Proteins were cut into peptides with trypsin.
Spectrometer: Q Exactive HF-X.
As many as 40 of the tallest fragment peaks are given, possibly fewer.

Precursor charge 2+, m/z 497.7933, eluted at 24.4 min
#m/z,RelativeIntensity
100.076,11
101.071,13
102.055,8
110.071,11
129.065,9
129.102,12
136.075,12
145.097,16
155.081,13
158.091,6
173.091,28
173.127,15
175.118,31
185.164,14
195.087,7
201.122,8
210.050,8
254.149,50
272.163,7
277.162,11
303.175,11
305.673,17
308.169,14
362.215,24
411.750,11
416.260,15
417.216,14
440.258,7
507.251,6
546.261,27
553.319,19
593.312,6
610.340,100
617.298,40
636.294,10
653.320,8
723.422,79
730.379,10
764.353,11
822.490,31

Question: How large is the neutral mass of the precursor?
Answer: M = (m/z − 1.00728) × 2 = 993.572 Da.

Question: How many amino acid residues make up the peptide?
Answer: 9 amino acid residues.

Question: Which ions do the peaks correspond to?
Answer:
175.12  y1 +R
303.18  y2 +Q
416.26  y3 +I
553.32  y4 +H
277.16  y4(2+)
610.34  y5 +G
305.67  y5(2+)
723.42  y6 +L
362.22  y6(2+)
822.49  y7 +V
411.75  y7(2+)
173.09  b2 +AT
158.09  y1-17
593.31  y5-17
155.08  b2-18
254.15  b3-18
145.10  a2
173.13  internal TV-28
195.09  internal GH
201.12  internal TV
308.17  internal LGH
101.07  Imm-Q
110.07  Imm-H

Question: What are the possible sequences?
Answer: ATVLGHIQR
Reliability: 0.99
Competing matches: none close

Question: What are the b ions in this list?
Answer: b2.

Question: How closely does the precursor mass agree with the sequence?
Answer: Expected m/z 497.7933; deviation +0.1 ppm.

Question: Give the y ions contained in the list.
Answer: y1, y2, y3, y4, y5, y6 and y7.